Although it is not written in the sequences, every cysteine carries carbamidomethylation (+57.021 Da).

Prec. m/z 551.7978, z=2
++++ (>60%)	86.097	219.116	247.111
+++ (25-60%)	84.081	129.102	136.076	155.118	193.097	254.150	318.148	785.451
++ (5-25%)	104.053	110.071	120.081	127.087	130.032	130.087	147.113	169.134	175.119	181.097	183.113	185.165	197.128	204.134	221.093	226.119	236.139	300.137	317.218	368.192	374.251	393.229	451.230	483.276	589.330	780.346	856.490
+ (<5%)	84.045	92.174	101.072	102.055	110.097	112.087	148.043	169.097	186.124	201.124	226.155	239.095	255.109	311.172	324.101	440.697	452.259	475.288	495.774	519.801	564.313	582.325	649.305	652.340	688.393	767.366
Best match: M[+15.9949]VAPVNGTIGK (confidence 90%)
Modified residues: oxidation on M1 | Formula: C47H83N13O15S | Bond coverage: 8 of 10 | Taxon: Aliivibrio salmonicida
Fragment ions: a2 = 219.116 | b2 = 247.111 | Imm-L/I = 86.097 | b3 = 318.148 | y8 = 785.451 | Imm-K-NH3 = 84.081 | y1-H2O = 129.102 | b3-CH4SO = 254.150 | y2 = 204.134 | b2-CH4SO = 183.113 | y9 = 856.490 | y1 = 147.113 | PV-CO internal = 169.134 | y8(2+) = 393.229 | y6 = 589.330 | y3 = 317.218 | b3-H2O = 300.137 | Imm-M = 104.053 | PVNG internal = 368.192 | y1-NH3 = 130.087 | PV internal = 197.128 | b6-CH4SO = 564.313 | y7 = 688.393 | PVN internal = 311.172 | y2-H2O = 186.124 | AP internal = 169.097 | precursor-CH4SO(2+) = 519.801 | y5 = 475.288 | PVNGTI internal = 582.325

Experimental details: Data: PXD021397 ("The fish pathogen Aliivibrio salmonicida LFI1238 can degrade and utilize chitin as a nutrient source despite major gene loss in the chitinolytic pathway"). The sample originates from Aliivibrio salmonicida LFI1238. Sample details: strain: LFI1238; medium: minimal medium with 1% beta-chitin as sole carbon source; time: mid-exponential phase. Peptides were generated by digestion with trypsin. Instrument: Q Exactive; fragmentation: HCD.